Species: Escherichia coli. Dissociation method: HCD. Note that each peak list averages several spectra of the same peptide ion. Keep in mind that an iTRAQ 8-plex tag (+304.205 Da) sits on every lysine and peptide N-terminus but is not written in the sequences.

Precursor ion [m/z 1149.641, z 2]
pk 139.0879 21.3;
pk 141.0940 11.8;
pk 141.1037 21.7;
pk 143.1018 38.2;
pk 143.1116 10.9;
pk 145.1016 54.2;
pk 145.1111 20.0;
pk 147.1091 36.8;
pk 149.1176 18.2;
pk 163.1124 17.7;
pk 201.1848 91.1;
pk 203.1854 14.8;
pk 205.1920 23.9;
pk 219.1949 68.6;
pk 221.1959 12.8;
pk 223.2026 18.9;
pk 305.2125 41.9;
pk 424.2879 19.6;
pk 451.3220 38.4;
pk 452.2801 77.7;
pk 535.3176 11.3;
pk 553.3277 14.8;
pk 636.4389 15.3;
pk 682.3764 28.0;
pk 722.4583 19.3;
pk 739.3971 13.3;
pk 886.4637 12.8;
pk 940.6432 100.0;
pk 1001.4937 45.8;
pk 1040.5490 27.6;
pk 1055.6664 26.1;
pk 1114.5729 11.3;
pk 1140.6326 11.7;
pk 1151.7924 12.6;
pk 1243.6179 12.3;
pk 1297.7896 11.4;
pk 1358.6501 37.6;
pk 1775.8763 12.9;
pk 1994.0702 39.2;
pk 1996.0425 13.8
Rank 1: FTEGFDIEN[+0.9840]GKK
ID confidence: almost certain
Not ruled out: none
Modifications: deamidation on N9
Chemical formula: C83[13C]21H164N23[15N]3O31
Theoretical neutral mass: 2297.2671 Da
Intensity explained: 45%
Backbone bonds with an ion: 10 of 11
Residues the ladder does not order: G10-K11
Assigned peaks:
  451.3220 y1
  940.6432 y3
  1055.6664 y4
  1297.7896 y6
  452.2801 b1
  553.3277 b2
  682.3764 b3
  739.3971 b4
  886.4637 b5
  1001.4937 b6
  1114.5729 b7
  1243.6179 b8
  1358.6501 b9
  535.3176 b2-18
  424.2879 a1
  1140.6326 precursor-18^2
  305.2125 intact tag